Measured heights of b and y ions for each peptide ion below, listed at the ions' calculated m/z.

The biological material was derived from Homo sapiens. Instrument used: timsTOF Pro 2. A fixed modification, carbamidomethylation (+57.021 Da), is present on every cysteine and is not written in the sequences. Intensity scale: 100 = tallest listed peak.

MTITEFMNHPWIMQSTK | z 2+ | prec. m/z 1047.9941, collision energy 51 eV
346.18 | 90.7% "b3"
463.25 | 34.6% "y4"
576.27 | 42.3% "b5"
594.29 | 47.2% "y5"
990.51 | 100.0% "y8"
1105.48 | 35.2% "b9"

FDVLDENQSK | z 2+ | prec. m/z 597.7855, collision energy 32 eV
362.17 | 44.9% "b3"
475.26 | 13.8% "b4"
476.25 | 13.4% "y4"
590.28 | 42.0% "b5"
605.29 | 68.1% "y5"
720.32 | 31.2% "y6"
833.40 | 100.0% "y7"
932.47 | 80.1% "y8"
1047.50 | 35.5% "y9"

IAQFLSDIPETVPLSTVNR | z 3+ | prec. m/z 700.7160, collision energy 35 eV
313.19 | 15.2% "b3"
393.73 | 21.9% "y7++"
460.26 | 11.7% "b4"
489.28 | 13.2% "y4"
558.31 | 11.6% "y10++"
573.34 | 15.6% "b5"
576.31 | 17.5% "y5"
606.83 | 14.4% "y11++"
689.39 | 16.1% "y6"
775.40 | 21.4% "b7"
786.45 | 100.0% "y7"
885.52 | 2.5% "y8"
888.48 | 13.0% "b8"
1114.58 | 11.7% "b10"
1115.61 | 5.5% "y10"
1212.66 | 15.7% "y11"

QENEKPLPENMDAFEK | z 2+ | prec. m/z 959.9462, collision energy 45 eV
372.15 | 87.9% "b3"
501.19 | 56.9% "b4"
629.29 | 98.3% "b5"
726.34 | 50.9% "b6"
839.43 | 55.2% "b7"
936.48 | 7.8% "b8"
1065.52 | 100.0% "b9"
1080.47 | 58.6% "y9"
1290.60 | 56.9% "y11"
1418.70 | 19.8% "y12"

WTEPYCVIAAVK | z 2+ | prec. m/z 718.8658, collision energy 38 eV
246.18 | 13.5% "y2"
288.13 | 72.9% "b2"
317.22 | 45.9% "y3"
388.26 | 65.5% "y4"
417.18 | 67.6% "b3"
501.34 | 88.5% "y5"
600.41 | 60.8% "y6"
677.29 | 12.8% "b5"
760.44 | 65.5% "y7"
923.50 | 37.2% "y8"
936.39 | 33.1% "b7"
1020.55 | 82.4% "y9"
1149.60 | 100.0% "y10"
1250.64 | 14.2% "y11"

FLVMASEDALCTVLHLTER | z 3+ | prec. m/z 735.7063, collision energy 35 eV
360.23 | 38.3% "b3"
405.21 | 28.0% "y3"
491.27 | 45.0% "b4"
518.29 | 55.0% "y4"
562.31 | 22.8% "b5"
621.34 | 100.0% "y10++"
655.35 | 46.9% "y5"
656.86 | 80.4% "y11++"
714.37 | 39.6% "y12++"
768.44 | 39.6% "y6"
778.38 | 20.3% "b7"
778.89 | 57.6% "y13++"
822.41 | 87.2% "y14++"
857.93 | 49.2% "y15++"
867.50 | 23.5% "y7"
923.45 | 32.5% "y16++"
968.55 | 21.2% "y8"
972.98 | 61.7% "y17++"
1128.58 | 15.8% "y9"
1241.67 | 20.6% "y10"

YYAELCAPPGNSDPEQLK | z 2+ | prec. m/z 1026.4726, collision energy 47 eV
327.13 | 60.4% "b2"
388.26 | 40.8% "y3"
527.21 | 52.3% "b4"
614.35 | 46.6% "y5"
640.30 | 37.9% "b5"
729.38 | 57.5% "y6"
800.33 | 30.5% "b6"
816.41 | 49.4% "y7"
871.37 | 57.5% "b7"
930.45 | 27.0% "y8"
968.42 | 36.2% "b8"
987.47 | 78.8% "y9"
1084.53 | 89.1% "y10"
1181.58 | 100.0% "y11"
1252.62 | 49.4% "y12"
1323.57 | 23.0% "b12"
1412.65 | 37.4% "y13"

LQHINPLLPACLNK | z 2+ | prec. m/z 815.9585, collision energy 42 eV
261.16 | 17.5% "y2"
374.24 | 82.5% "y3"
379.21 | 100.0% "b3"
492.29 | 58.4% "b4"
534.27 | 16.9% "y4"
605.31 | 43.0% "y5"
606.34 | 56.4% "b5"
702.36 | 89.9% "y6"
703.39 | 14.0% "b6"
815.44 | 25.8% "y7"
816.47 | 40.4% "b7"
928.53 | 15.4% "y8"
929.56 | 73.9% "b8"
1025.58 | 39.5% "y9"
1026.61 | 30.3% "b9"
1097.65 | 14.0% "b10"
1139.62 | 24.6% "y10"
1252.71 | 15.7% "y11"

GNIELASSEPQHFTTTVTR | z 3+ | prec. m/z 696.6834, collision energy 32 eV
285.16 | 49.3% "b3"
375.24 | 27.1% "y3"
414.20 | 47.6% "b4"
527.28 | 52.0% "b5"
577.33 | 39.6% "y5"
594.31 | 56.0% "y10++"
598.32 | 66.7% "b6"
658.83 | 14.7% "y11++"
678.38 | 61.3% "y6"
685.35 | 39.6% "b7"
702.35 | 41.8% "y12++"
745.87 | 60.9% "y13++"
756.36 | 32.0% "b14++"
772.38 | 32.0% "b8"
781.38 | 100.0% "y14++"
825.45 | 25.8% "y7"
837.93 | 68.9% "y15++"
902.45 | 85.8% "y16++"
958.99 | 46.2% "y17++"
962.51 | 30.7% "y8"
998.48 | 22.7% "b10"
1090.56 | 41.3% "y9"
1187.62 | 49.3% "y10"